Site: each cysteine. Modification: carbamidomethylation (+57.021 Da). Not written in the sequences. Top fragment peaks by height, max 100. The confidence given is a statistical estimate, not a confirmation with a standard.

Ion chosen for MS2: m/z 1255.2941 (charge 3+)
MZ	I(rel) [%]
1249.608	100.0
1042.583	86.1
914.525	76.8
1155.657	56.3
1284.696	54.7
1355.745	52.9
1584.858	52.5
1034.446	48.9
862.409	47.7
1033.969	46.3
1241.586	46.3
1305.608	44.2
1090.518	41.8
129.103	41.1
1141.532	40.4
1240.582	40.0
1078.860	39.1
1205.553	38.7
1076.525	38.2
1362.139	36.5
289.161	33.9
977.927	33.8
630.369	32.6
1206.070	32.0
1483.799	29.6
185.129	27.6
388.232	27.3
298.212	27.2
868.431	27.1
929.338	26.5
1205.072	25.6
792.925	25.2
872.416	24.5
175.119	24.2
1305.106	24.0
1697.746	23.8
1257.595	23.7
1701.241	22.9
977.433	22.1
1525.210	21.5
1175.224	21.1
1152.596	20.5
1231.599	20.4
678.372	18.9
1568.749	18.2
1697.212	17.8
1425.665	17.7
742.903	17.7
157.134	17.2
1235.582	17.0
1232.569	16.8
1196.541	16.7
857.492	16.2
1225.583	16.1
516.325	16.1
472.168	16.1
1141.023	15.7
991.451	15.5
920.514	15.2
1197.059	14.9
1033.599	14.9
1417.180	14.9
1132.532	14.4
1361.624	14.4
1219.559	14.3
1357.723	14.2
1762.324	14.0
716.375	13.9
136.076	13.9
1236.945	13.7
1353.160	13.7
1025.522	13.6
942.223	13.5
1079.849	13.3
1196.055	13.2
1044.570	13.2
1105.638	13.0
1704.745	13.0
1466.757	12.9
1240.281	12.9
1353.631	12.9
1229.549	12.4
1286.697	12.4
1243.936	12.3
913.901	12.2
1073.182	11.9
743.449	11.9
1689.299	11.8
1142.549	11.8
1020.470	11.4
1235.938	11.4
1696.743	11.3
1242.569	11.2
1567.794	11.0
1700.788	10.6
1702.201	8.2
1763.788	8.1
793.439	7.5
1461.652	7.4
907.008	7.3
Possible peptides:
  LKNSCISEEERDAYEELLTQAEIQGNINKVNR - 98%
PTMs: only the fixed ones; Molecular formula: C157H259N47O58S; Share of listed intensity explained: 51%; Bond coverage: 18 of 31; Source protein: Ras GTPase-activating-like protein IQGAP2 (IQGAP2, Q13576); Protein positions: 272-303; Taxon: Homo sapiens; Order taken from the database: L1-I6, S7-D12, A13-E16
Assignments:
1249.608 parent-NH3 3+
1042.583 y9
914.525 y8
1155.657 y10
1284.696 y11
1355.745 y12
1584.858 y14
1033.969 b17 2+
1305.608 b22 2+ iso1
1090.518 b18 2+
1141.532 b19 2+ iso1
1240.582 b21 2+
289.161 y2
977.927 b16 2+ iso1
630.369 y5
1483.799 y13
388.232 y3
1205.072 b20 2+
792.925 y14 2+
175.119 y1
1305.106 b22 2+
977.433 b16 2+
1231.599 b21-H2O 2+
678.372 y12 2+
1425.665 b24 2+
1196.541 b20-NH3 2+
857.492 y7
516.325 y4
1141.023 b19 2+
1417.180 b24-NH3 2+
1132.532 b19-NH3 2+
1361.624 b23 2+
716.375 b6
136.076 imm Y
1196.055 b20-H2O 2+
1466.757 y13-NH3
743.449 y6
1567.794 y14-NH3
1461.652 b12

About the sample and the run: This sample is of Homo sapiens origin. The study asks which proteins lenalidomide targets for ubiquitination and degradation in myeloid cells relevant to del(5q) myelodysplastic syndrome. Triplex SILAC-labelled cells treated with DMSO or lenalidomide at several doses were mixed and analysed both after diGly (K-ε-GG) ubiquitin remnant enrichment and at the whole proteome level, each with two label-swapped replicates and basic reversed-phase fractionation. Recorded for this sample: extract: whole proteome; method: triplex SILAC (light/medium/heavy), basic reversed-phase fractionation, Q Exactive; silac mix: light DMSO, medium lenalidomide 1 uM, heavy lenalidomide 10 uM; fraction: 04. The proteins were cleaved with trypsin. Ion dissociation was performed by HCD.